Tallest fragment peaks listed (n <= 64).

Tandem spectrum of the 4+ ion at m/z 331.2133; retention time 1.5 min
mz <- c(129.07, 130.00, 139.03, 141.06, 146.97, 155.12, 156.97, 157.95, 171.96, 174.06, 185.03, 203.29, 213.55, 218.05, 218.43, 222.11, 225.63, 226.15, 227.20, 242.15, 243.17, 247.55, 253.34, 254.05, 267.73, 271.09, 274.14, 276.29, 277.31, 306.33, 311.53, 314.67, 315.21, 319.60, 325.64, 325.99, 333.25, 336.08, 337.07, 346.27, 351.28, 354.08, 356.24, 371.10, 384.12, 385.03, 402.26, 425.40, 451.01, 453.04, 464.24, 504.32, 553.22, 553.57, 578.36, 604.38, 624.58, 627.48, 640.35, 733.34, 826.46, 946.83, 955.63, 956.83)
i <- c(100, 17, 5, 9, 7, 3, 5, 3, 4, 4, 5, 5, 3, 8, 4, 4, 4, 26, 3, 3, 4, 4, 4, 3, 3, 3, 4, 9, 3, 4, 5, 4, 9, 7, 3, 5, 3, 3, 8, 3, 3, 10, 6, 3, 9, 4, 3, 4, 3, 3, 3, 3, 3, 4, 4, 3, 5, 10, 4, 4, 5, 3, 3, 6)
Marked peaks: 146.97 [y1+] | 218.05 [y2+] | 315.21 [y3+] | 402.26 [y4+] | 627.48 [y6+] | 826.46 [y8+] | 276.29 [y8+++] | 271.09 [b3+] | 129.07 [y1-H2O+] | 384.12 [y4-H2O+] | 243.17 [a3+]
Interpretation: AAKPKKAPKSPAK - 99%
Modified residues: none | Molecular formula: C60H108N18O15 | Calculated mass: 1320.8242 Da | Precursor mass error: -0.0 ppm | Matched intensity: 40% | Bonds covered: 7 of 12 | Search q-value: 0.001 | Protein: Histone H1.4 (H1-4, P10412) | Residues the ladder does not order: A1-K3, P4-K5, K6-A7, P8-K9

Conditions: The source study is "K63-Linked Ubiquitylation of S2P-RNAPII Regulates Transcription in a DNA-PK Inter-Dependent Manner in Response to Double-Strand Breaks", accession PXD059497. Organism(s): Homo sapiens. Conditions of this sample: strain: U2OS; material: cell lysate immunoprecipitate; treatment: neocarzinostatin; time: 2 h; antibody: S2P-RNAPII; extract: immunoprecipitation, on-bead digestion. Cleavage enzyme: trypsin. These are HCD spectra acquired on Orbitrap Fusion Lumos. Fragments were measured at unit resolution, so match them within 0.5 m/z.